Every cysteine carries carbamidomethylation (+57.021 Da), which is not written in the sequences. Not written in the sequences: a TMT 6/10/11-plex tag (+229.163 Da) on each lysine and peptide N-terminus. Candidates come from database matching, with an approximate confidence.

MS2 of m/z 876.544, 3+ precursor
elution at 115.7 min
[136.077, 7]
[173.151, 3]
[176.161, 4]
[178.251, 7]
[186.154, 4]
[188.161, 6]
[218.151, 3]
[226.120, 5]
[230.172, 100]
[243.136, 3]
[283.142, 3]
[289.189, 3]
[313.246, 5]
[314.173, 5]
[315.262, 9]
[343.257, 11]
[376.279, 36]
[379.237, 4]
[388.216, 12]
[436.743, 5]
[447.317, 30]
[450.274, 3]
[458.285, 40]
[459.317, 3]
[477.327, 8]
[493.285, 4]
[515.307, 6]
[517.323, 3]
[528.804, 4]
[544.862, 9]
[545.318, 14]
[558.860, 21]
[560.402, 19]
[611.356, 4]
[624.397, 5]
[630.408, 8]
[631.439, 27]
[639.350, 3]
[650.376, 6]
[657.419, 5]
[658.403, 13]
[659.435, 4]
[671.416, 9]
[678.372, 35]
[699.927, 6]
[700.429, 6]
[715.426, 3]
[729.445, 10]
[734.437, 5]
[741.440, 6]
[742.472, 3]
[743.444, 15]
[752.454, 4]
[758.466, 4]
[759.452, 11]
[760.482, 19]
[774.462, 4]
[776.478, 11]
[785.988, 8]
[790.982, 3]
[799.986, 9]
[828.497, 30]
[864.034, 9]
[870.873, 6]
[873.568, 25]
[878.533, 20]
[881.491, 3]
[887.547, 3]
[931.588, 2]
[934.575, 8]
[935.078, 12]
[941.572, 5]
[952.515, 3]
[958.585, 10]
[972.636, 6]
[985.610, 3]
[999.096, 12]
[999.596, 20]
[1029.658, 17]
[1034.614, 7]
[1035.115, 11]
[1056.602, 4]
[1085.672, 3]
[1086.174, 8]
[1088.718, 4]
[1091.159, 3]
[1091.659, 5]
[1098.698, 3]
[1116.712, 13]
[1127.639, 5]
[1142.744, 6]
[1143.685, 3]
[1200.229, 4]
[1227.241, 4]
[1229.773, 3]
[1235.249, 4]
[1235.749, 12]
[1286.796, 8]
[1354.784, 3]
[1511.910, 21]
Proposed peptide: LDSLTKPQGSLGVLEALAK - confident
PTMs: only the fixed ones | Monoisotopic mass: 2626.5878 Da | From protein: Nicotinate-nucleotide--dimethylbenzimidazole phosphoribosyltransferase (cobT, B8G2F3) | Protein's organism: Desulfitobacterium hafniense | Order taken from the database: P7-Q8
Fragment annotation: 226.120 int. PQ; 230.172 intact tag; 243.136 int. LE; 283.142 int. PQG; 314.173 int. LEA; 315.262 a1; 343.257 b1; 376.279 y1; 447.317 y2; 458.285 b2; 459.317 int. TK; 517.323 a3; 545.318 b3; 558.860 b6²⁺; 560.402 y3; 630.408 a4; 631.439 y4; 658.403 b4; 659.435 int. SLTK; 671.416 b8²⁺; 699.927 b9²⁺; 700.429 b9²⁺+i; 734.437 b10-H2O²⁺; 741.440 b5-H2O; 742.472 y5-H2O; 743.444 b10²⁺; 759.452 b5; 760.482 y5; 790.982 b11-H2O²⁺; 799.986 b11²⁺; 828.497 b12²⁺; 870.873 prec-NH3³⁺; 873.568 y6; 934.575 b14²⁺; 935.078 b14²⁺+i; 972.636 y7; 985.610 y15²⁺; 999.096 b15²⁺; 999.596 b15²⁺+i; 1029.658 y8; 1034.614 b16²⁺; 1035.115 b16²⁺+i; 1085.672 y17²⁺; 1088.718 a6; 1091.159 b17²⁺; 1091.659 b17²⁺+i; 1098.698 b6-H2O; 1116.712 b6; 1142.744 y9; 1229.773 y10; 1286.796 y11; 1511.910 y13

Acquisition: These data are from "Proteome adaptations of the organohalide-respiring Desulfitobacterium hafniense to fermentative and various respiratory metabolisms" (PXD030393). The origin of the sample is Desulfitobacterium hafniense DCB-2. Experimental condition: strain: DCB-2; material: cells; extract: OFF-Gel peptide fraction; fraction: 02. For digestion, trypsin was used. Tandem mass spectra were obtained on Orbitrap Fusion Lumos by means of HCD fragmentation.